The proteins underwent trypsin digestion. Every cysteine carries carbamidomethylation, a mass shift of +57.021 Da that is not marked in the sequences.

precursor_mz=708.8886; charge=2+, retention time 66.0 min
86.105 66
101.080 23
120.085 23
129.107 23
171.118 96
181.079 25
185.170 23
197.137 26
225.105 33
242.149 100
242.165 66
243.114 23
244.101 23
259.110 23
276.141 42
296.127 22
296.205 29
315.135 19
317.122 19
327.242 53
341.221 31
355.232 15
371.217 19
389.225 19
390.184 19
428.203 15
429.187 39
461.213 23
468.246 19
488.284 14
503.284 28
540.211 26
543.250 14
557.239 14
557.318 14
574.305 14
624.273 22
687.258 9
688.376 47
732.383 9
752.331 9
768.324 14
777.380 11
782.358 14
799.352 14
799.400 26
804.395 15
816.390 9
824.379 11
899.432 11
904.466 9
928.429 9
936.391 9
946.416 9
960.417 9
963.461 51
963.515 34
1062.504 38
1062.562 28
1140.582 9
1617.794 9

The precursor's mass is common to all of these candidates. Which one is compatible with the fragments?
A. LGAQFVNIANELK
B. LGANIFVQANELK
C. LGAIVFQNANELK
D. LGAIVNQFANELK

C, namely LGAIVFQNANELK. The b and y ions that match come to 5 for A, 5 for B, 10 for C and 8 for D.

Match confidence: almost certain, 99%
Fragment matches:
b3 242.149
b2 171.118
a4 327.242
y6 688.376
y8 963.515
int(GAIV) 341.221
y4 503.284
y9 1062.562
y7-NH3 799.400
int(FQNA) 461.213
int(ANE) 315.135
y3-H2O 371.217
y3 389.225
b4 355.232
int(IVFQ) 488.284
y5 574.305
y7 816.390
b11-NH3 1140.582